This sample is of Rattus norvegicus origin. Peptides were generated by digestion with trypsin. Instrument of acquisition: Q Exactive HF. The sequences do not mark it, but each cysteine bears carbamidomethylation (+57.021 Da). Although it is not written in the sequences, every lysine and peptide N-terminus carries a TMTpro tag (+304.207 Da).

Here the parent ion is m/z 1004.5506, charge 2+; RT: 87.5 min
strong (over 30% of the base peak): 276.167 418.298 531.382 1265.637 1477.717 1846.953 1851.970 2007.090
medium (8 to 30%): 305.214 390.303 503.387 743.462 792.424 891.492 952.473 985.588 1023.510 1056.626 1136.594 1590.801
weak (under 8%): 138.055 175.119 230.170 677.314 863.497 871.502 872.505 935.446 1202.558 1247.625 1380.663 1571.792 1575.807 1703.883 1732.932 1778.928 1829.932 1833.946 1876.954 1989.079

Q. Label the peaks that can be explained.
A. 175.119 = y1+ | 276.167 = y2+ | 952.473 = y8+ | 1023.510 = y9+ | 1136.594 = y10+ | 1265.637 = y11+ | 1380.663 = y12+ | 1477.717 = y13+ | 1590.801 = y14+ | 418.298 = b1+ | 531.382 = b2+ | 743.462 = b4+ | 872.505 = b5+ | 985.588 = b6+ | 1056.626 = b7+ | 1732.932 = b13+ | 935.446 = y8-NH3+ | 1247.625 = y11-H2O+ | 390.303 = a1+ | 503.387 = a2+ | 677.314 = int(PTYSLD) | 305.214 = intact tag

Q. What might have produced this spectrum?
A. LIPDELAPTYSLDTR (very high)

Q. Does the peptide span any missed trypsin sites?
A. No, none.

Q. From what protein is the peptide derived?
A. Echinoderm microtubule-associated protein-like 2 (Eml2, Q6P6T4), residues 33 to 47.

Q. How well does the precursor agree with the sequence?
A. Against the calculated m/z of 1004.5497, the error is +0.9 ppm.